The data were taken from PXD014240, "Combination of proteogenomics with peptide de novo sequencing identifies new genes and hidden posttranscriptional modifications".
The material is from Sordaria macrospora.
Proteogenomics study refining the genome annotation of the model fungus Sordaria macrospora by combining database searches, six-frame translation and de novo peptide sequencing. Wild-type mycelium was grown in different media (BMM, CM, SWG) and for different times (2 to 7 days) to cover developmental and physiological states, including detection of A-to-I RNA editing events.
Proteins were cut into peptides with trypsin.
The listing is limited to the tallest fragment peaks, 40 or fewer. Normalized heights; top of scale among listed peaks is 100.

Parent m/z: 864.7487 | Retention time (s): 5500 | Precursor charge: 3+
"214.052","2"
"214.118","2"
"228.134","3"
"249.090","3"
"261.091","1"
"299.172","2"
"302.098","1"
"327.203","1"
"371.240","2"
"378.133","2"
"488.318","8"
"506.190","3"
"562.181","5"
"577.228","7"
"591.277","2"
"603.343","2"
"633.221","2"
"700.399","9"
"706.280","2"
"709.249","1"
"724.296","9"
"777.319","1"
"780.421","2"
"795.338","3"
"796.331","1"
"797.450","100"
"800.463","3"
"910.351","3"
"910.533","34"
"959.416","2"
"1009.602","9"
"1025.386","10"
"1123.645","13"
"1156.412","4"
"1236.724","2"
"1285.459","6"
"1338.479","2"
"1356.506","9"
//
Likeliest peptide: TM(ox)EQAFADDMEALNVLPPDVITR 99%
Mods: oxidation on M2; Calculated monoisotopic mass: 2591.2247 Da; Mass error: -0.2 ppm; Explained intensity: 91%; Bond coverage: 17 of 22; Protein: cysteine--tRNA ligase (SMACR_03362, A0A8S8ZV43); Protein positions: 264-286; Organism: Sordaria macrospora; Order taken from the database: T1-M2, M10-E11, V20-R23
Matched peaks:
214.118,internal NV
228.134,internal LN
249.090,b2
261.091,internal ME
299.172,internal ALN
302.098,internal ADD
327.203,internal LNV
371.240,y3-H2O
378.133,b3
488.318,y4
506.190,b4
577.228,b5
603.343,y5
700.399,y6
706.280,b6-H2O
724.296,b6
777.319,b7-H2O
780.421,y7-NH3
795.338,b7
797.450,y7
910.351,b8
910.533,y8
1009.602,y9
1025.386,b9
1123.645,y10
1236.724,y11
1285.459,b11
1356.506,b12